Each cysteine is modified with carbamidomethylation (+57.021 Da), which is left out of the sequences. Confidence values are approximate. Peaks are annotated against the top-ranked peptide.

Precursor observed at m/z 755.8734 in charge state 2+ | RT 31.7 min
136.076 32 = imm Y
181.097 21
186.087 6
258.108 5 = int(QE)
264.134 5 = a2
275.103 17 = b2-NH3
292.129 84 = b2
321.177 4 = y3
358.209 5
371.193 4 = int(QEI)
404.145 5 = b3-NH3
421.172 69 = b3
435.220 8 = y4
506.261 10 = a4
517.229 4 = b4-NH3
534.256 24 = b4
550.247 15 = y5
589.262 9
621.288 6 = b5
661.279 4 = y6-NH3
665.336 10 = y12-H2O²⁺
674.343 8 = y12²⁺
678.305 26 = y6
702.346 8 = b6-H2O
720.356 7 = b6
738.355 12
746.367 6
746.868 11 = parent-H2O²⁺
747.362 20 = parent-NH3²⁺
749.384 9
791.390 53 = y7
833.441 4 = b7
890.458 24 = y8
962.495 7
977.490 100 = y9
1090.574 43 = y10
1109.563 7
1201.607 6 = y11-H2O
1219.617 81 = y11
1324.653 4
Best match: YQEISVLQDNSSK (99%)
Molecular formula: C64H103N17O25; Theoretical neutral mass: 1509.7311 Da; Precursor error: +0.8 ppm; Cleavages seen: 10 of 12; Precursor neutral mass: 1509.732 Da

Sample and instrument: Conditions of this sample: run type: standard. Precursors were fragmented using HCD. Source: synthetic peptides.